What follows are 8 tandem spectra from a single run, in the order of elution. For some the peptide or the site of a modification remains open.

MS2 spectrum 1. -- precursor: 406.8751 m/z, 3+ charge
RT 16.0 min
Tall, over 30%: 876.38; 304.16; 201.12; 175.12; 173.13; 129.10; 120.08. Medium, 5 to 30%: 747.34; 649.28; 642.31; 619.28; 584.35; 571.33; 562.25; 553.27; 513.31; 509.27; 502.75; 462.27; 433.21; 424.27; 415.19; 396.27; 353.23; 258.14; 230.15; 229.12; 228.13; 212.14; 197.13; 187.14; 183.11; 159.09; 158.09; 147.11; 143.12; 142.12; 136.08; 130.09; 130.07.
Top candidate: LTKEQWEER, probability 99%
Modifications: none; Calculated mass: 1217.6041 Da; Precursor mass error: -0.5 ppm; Bonds covered: 8 of 8; Observed mass: 1217.603 Da
Peaks accounted for:
y1 175.12
y6 876.38
y2 304.16
y3 433.21
y4 619.28
y5 747.34
Imm-W 159.09
y1-NH3 158.09
a2 187.14
y3-H2O 415.19
y8++ 553.27
y7++ 502.75
b2-H2O 197.13

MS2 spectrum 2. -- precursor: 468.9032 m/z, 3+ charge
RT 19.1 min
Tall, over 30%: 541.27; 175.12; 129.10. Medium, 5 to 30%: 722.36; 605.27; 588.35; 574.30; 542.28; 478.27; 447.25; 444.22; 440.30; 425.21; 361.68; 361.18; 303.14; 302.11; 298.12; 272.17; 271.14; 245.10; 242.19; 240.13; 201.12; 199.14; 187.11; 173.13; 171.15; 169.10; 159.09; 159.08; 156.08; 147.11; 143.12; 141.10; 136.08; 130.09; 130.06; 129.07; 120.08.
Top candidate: KEWDLKPM(ox)ADR, probability 90%
Modifications: oxidation on M8; Calculated mass: 1403.6867 Da; Precursor mass error: +0.7 ppm; Bonds covered: 4 of 10; Observed mass: 1403.688 Da
Peaks accounted for:
y1 175.12
y5-CH4SO 541.27
y5 605.27
y5++ 303.14
y5-CH4SO++ 271.14
Imm-W 159.09
b2-H2O 240.13
b3 444.22
y3 361.18

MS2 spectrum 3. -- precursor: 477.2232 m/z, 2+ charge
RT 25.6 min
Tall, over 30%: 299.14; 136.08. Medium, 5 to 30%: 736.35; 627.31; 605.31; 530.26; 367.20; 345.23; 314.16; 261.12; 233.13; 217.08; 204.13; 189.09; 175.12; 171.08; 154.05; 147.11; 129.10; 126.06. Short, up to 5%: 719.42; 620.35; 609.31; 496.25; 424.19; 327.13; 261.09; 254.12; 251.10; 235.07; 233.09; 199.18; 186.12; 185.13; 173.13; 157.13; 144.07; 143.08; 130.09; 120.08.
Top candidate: YYPYYGK, probability 99%
Modifications: none; Calculated mass: 952.4331 Da; Precursor mass error: -1.3 ppm; Bonds covered: 5 of 6; Observed mass: 952.432 Da
Peaks accounted for:
Imm-Y 136.08
a2 299.14
y3 367.20
y5 627.31
YP internal 261.12
YP-CO internal 233.13
y1-H2O 129.10
y2 204.13
y4 530.26
y5++ 314.16
y1 147.11
b3 424.19
y1-NH3 130.09
y2-H2O 186.12
b2 327.13

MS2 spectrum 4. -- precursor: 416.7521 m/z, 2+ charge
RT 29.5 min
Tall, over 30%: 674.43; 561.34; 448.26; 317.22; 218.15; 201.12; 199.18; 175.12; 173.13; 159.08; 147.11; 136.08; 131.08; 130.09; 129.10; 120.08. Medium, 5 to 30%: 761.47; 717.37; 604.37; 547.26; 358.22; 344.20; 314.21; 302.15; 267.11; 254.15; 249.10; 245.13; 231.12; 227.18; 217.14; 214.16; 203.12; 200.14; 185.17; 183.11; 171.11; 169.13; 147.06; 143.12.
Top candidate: ASLLAMVK, probability 98%
Modifications: none; Calculated mass: 831.4888 Da; Precursor mass error: +1.0 ppm; Bonds covered: 5 of 7; Observed mass: 831.490 Da
Peaks accounted for:
y1-H2O 129.10
y5 561.34
y4 448.26
y1 147.11
y1-NH3 130.09
a2 131.08
y6 674.43
b2 159.08
b3-H2O 254.15
SLL internal 314.21
AMV internal 302.15
y7 761.47

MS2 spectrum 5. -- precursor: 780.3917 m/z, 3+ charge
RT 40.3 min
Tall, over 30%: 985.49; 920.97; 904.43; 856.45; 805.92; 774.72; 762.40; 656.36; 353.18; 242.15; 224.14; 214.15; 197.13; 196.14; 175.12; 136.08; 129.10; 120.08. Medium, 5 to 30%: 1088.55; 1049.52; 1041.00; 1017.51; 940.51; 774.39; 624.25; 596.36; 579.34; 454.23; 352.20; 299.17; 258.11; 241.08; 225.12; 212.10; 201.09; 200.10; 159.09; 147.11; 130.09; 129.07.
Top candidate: QLQEETSPDGIMTEALPPARR, probability 90%
Modifications: none; Calculated mass: 2338.1587 Da; Precursor mass error: -2.3 ppm; Bonds covered: 9 of 20; Observed mass: 2338.153 Da
Peaks accounted for:
y12++ 656.36
y14++ 762.40
y1 175.12
y16++ 856.45
a2 214.15
b3-NH3 353.18
p-NH3+++ 774.72
y18++ 985.49
y15++ 805.92
b2 242.15
b2-H2O 224.14
y17++ 920.97
y19++ 1049.52
p-H2O+++ 774.39
QE internal 258.11
y5-NH3 579.34
y19-NH3++ 1041.00
b2-NH3 225.12
y5 596.36
EA internal 201.09
b3-H2O 352.20

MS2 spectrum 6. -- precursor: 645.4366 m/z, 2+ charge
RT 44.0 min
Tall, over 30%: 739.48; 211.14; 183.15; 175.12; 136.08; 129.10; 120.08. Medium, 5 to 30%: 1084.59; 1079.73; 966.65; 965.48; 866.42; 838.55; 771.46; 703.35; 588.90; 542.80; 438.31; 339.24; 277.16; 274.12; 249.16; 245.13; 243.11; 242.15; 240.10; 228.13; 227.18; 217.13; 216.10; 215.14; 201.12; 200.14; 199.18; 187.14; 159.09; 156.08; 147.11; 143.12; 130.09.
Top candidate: IPIKVPQLILR, probability 99%
Modifications: none; Calculated mass: 1288.8595 Da; Precursor mass error: -0.6 ppm; Bonds covered: 6 of 10; Observed mass: 1288.859 Da
Peaks accounted for:
y6 739.48
a2 183.15
b2 211.14
y1 175.12
y8 966.65
y7 838.55
PIKV internal 438.31
PIK internal 339.24
y10++ 588.90
y9 1079.73

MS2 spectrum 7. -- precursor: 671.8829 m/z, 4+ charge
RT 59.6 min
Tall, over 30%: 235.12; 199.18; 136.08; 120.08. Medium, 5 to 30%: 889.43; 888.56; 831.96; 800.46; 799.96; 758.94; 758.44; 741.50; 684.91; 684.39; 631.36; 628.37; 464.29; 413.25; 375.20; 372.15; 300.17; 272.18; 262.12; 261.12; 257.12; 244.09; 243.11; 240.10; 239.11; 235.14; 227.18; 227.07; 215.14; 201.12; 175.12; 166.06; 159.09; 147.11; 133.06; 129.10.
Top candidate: LIPHTVLTFM(ox)FLEQLRKHFGIK, probability 90%
Modifications: oxidation on M10; Calculated mass: 2683.5036 Da; Precursor mass error: -0.4 ppm; Bonds covered: 7 of 21; Observed mass: 2683.502 Da
Peaks accounted for:
Imm-F 120.08
a2 199.18
y12++ isotope 758.94
y12++ 758.44
y1-H2O 129.10
y1 147.11
y13-CH4SO++ isotope 800.46
b2 227.18
y11++ 684.91
y13++ 831.96
y13-CH4SO++ 799.96
y10++ 628.37
y4 464.29

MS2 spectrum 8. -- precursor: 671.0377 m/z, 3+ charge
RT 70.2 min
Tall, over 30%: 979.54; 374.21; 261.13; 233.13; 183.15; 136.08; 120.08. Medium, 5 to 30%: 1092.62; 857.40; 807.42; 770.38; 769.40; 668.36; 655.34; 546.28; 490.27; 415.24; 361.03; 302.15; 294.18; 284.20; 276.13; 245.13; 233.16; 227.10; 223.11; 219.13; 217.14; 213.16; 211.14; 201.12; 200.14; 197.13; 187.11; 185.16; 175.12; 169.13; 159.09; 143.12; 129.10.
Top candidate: M(ox)LLMMGLLLPLTYAMKR, probability 75% or MLLM(ox)MGLLLPLTYAMKR, probability 5% or MLLMM(ox)GLLLPLTYAMKR, probability 5%
The peaks do not settle the modification site.
Observed mass: 2010.091 Da
Peaks accounted for, taking the likeliest candidate:
y8 979.54
a2 233.13
Imm-Y 136.08
b3 374.21
b2 261.13
GLL internal 284.20
y8++ 490.27
y9 1092.62
MGL internal 302.15
y6 769.40
y1 175.12
b2-CH4SO 197.13
y5 668.36
MGLL internal 415.24

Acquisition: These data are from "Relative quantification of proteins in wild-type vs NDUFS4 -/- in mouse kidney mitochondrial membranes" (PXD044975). The sample derives from Mus musculus. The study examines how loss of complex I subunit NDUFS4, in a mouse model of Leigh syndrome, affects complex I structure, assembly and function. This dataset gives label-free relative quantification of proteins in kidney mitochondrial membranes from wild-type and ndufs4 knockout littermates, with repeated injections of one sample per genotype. The sample: material: kidney mitochondrial membranes; genotype: wild type; health: healthy; time: age 4-5 weeks. Digestion was done with trypsin. Data were collected with HCD fragmentation on Q Exactive HF.